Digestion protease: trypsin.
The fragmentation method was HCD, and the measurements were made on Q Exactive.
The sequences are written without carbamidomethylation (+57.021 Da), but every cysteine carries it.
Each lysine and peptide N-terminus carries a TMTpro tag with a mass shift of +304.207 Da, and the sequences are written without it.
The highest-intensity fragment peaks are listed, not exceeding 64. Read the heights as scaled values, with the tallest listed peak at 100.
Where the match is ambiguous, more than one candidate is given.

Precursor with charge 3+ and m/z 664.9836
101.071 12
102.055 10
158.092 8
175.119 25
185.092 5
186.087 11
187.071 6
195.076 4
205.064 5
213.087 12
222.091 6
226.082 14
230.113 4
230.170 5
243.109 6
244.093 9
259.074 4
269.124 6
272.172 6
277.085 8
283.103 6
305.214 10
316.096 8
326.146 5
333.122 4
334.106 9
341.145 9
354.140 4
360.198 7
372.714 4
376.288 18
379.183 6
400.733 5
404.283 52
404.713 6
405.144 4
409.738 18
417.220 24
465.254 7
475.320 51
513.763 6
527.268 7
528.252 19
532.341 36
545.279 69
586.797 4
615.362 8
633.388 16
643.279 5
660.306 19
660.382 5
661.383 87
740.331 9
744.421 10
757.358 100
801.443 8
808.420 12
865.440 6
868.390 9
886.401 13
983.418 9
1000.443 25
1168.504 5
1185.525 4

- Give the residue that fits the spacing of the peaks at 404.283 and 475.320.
  Observed difference: 71.037. Matching residue: alanine (A). Residue mass: 71.037.

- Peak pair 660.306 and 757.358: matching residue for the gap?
  The interval measures 97.052 and matches proline (P), residue mass 97.053.

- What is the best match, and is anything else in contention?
  VAGEM[Oxidation]GQNEPDQGGQR - 99%

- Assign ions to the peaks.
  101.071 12 immonium Q
102.055 10 immonium E
158.092 8 y1-NH3
175.119 25 y1
185.092 5 internal PD-CO
186.087 11 internal GQ
187.071 6 internal GE
195.076 4 ?
205.064 5 internal M[Oxidation]G
213.087 12 internal PD
222.091 6 ?
226.082 14 internal NE-H2O
230.113 4 ?
230.170 5 ?
243.109 6 internal QN
244.093 9 internal NE
259.074 4 internal EM[Oxidation]-H2O
269.124 6 ?
272.172 6 ?
277.085 8 internal EM[Oxidation]
283.103 6 ?
305.214 10 whole tag
316.096 8 internal GEM[Oxidation]-H2O
326.146 5 ?
333.122 4 internal M[Oxidation]GQ
334.106 9 internal GEM[Oxidation]
341.145 9 internal NEP
354.140 4 ?
360.198 7 y3
372.714 4 ?
376.288 18 a1
379.183 6 y7 2+
400.733 5 ?
404.283 52 b1
404.713 6 ?
405.144 4 internal AGEM[Oxidation]
409.738 18 ?
417.220 24 y4
465.254 7 ?
475.320 51 b2
513.763 6 ?
527.268 7 ?
528.252 19 y5-NH3
532.341 36 b3
545.279 69 y5
586.797 4 ?
615.362 8 ?
633.388 16 a4
643.279 5 y6-NH3
660.306 19 y6
660.382 5 ?
661.383 87 b4
740.331 9 y7-NH3
744.421 10 b5-CH4SO
757.358 100 y7
801.443 8 b6-CH4SO
808.420 12 b5
865.440 6 b6
868.390 9 y8-H2O
886.401 13 y8
983.418 9 y9-NH3
1000.443 25 y9
1168.504 5 y11-NH3
1185.525 4 y11

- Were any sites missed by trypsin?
  Zero.